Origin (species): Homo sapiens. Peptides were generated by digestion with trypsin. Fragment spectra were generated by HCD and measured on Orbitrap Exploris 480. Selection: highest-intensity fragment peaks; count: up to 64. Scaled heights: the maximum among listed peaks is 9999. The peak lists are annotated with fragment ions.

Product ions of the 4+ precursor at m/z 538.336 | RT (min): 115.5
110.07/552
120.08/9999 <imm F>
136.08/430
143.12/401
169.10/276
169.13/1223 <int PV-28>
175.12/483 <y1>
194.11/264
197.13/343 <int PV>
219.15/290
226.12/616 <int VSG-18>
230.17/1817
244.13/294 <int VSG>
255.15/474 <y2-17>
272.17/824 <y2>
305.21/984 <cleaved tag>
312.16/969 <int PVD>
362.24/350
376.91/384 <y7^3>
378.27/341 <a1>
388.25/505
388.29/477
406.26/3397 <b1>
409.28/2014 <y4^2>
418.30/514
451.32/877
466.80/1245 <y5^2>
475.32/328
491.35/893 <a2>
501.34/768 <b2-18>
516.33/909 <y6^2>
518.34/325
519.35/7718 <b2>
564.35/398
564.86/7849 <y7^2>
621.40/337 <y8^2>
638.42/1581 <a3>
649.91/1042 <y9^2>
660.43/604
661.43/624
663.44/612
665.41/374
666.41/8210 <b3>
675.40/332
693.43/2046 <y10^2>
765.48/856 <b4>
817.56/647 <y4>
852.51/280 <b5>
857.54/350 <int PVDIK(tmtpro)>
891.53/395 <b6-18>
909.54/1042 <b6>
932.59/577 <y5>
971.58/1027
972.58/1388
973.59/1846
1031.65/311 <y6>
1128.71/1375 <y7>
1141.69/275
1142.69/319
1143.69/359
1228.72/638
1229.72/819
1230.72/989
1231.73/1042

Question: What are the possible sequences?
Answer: (tmtpro)-TLFVSGLPVDIK(tmtpro)PR 0.99

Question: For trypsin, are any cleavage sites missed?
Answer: None were missed.

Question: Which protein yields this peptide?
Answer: RNA-binding protein with multiple splicing 2 (RBPMS2, Q6ZRY4), residues 32 to 45.

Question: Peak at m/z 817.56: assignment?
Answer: It is y4 at m/z 817.56: the last 4 residues (IKPR), charge 1+.

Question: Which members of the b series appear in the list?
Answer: b1, b2, b3, b4, b5 and b6.